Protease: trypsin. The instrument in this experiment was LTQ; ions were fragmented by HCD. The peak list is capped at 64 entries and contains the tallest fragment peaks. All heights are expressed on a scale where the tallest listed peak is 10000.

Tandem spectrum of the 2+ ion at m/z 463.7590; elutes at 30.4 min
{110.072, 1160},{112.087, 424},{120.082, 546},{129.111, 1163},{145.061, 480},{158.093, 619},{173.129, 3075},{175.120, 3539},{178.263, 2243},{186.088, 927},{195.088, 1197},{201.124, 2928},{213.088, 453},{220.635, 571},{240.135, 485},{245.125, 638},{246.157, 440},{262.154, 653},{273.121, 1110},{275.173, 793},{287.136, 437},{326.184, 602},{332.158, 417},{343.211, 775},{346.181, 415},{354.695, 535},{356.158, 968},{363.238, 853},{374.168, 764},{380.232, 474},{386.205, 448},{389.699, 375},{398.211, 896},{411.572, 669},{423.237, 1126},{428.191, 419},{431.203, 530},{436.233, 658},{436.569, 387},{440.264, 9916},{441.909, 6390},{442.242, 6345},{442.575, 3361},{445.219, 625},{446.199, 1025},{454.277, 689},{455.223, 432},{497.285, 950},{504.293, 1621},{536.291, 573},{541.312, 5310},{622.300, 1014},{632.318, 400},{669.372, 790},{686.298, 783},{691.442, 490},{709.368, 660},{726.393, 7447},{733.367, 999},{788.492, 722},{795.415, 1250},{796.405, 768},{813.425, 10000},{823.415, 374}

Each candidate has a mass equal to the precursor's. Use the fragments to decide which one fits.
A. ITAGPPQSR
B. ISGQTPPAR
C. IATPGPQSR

B fits best. Matched b and y fragment ions: 3 for A, 11 for B and 3 for C.

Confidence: firm
Annotated peaks:
m/z 175.120: y1
m/z 246.157: y2
m/z 343.211: y3
m/z 440.264: y4
m/z 220.635: y4 2+
m/z 541.312: y5
m/z 669.372: y6
m/z 726.393: y7
m/z 813.425: y8
m/z 201.124: b2
m/z 386.205: b4
m/z 158.093: y1-NH3
m/z 326.184: y3-NH3
m/z 423.237: y4-NH3
m/z 262.154: y5-H2O 2+
m/z 709.368: y7-NH3
m/z 354.695: y7-H2O 2+
m/z 795.415: y8-H2O
m/z 796.405: y8-NH3
m/z 398.211: y8-H2O 2+
m/z 240.135: b3-H2O
m/z 173.129: a2
m/z 145.061: internal-SG
m/z 186.088: internal-GQ
m/z 273.121: internal-SGQ
m/z 287.136: internal-GQT
m/z 374.168: internal-SGQT
m/z 112.087: imm R-NH3